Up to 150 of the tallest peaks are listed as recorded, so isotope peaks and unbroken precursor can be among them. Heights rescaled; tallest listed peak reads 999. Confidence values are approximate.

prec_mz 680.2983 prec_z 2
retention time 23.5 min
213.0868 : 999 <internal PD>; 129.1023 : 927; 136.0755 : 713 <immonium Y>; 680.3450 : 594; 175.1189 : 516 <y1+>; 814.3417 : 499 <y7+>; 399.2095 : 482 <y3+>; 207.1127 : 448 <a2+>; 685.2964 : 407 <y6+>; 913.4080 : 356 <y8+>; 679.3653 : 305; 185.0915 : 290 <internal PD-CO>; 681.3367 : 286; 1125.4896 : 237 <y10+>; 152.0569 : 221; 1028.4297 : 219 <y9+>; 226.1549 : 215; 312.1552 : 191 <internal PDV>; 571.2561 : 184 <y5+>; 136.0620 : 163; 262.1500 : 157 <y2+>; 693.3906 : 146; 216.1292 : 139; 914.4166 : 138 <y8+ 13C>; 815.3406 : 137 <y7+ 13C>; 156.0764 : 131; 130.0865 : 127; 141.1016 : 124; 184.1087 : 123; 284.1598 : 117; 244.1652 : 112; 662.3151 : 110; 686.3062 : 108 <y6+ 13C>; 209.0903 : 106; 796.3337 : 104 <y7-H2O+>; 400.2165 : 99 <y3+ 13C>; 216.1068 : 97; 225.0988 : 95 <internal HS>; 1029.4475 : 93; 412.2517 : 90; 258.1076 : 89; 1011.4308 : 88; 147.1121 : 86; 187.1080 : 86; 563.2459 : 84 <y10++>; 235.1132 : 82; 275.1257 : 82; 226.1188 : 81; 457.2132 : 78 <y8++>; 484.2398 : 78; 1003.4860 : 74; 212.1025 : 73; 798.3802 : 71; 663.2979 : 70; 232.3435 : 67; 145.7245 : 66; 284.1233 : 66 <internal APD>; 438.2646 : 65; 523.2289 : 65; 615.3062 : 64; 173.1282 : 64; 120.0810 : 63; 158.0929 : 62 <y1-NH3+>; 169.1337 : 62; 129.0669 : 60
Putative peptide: YAPDVENGDHSR
Confidence in the match: high, 99%
PTMs: none; Precursor mass error: -2.2 ppm; Explained intensity: 54%; Cleavages seen: 9 of 11; Measured neutral mass: 1358.582 Da

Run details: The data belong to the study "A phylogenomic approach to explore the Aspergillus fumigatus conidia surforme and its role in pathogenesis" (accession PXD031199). Sample details: material: conidial surface peptides (trypsin shaving); medium: potato dextrose agar. The peptides result from digestion with trypsin. Mass spectrometer: Q Exactive HF.